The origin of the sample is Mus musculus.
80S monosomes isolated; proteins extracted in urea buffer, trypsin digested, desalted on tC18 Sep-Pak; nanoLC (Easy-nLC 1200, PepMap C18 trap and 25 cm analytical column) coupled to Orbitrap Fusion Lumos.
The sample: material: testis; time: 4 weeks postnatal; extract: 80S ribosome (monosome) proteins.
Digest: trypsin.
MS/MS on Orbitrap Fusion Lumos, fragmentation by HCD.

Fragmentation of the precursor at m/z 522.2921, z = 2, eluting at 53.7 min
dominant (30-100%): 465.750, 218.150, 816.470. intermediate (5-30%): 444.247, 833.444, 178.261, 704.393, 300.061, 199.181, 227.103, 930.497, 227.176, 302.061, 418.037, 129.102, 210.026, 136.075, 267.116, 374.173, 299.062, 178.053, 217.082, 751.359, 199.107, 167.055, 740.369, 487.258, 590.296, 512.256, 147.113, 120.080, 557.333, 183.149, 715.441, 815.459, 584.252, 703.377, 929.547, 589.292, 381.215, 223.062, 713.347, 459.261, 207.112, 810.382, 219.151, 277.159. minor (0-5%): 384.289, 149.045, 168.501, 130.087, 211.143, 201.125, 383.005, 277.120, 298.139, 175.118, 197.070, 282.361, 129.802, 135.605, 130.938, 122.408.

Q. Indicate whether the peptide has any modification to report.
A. None.

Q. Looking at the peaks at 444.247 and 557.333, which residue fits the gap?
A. Observed difference: 113.086. Matching residue: leucine or isoleucine (L/I). Residue mass: 113.084.

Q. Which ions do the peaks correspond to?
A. {"y1+ +K": 147.113, "y2+ +A": 218.150, "y4+ +PE": 444.247, "y5+ +I": 557.333, "y6+ +F": 704.393, "y7+ +E": 833.444, "y8+ +P": 930.497, "y8++": 465.750, "b2+ +IP": 211.143, "b4+ +EF": 487.258, "y1-H2O+": 129.102, "y1-NH3+": 130.087, "y2-NH3+": 201.125, "a2+": 183.149, "a4+": 459.261, "int(PEA)": 298.139, "int(PEF)": 374.173, "int(PEFIPE)": 713.347, "imm. F": 120.080}

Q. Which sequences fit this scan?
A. IPEFIPEAK, probability 0.99

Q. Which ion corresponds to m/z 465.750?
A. m/z 465.750 corresponds to y8++, i.e. the last 8 residues (PEFIPEAK), charge 2+.

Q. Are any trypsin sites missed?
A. Zero.

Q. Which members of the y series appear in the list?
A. y1, y2, y4, y5, y6, y7 and y8.

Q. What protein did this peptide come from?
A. Cation channel sperm-associated protein subunit gamma 1 (Catsperg1, E9Q355), residues 446 to 454 (not unique: other genes encoding it, 1).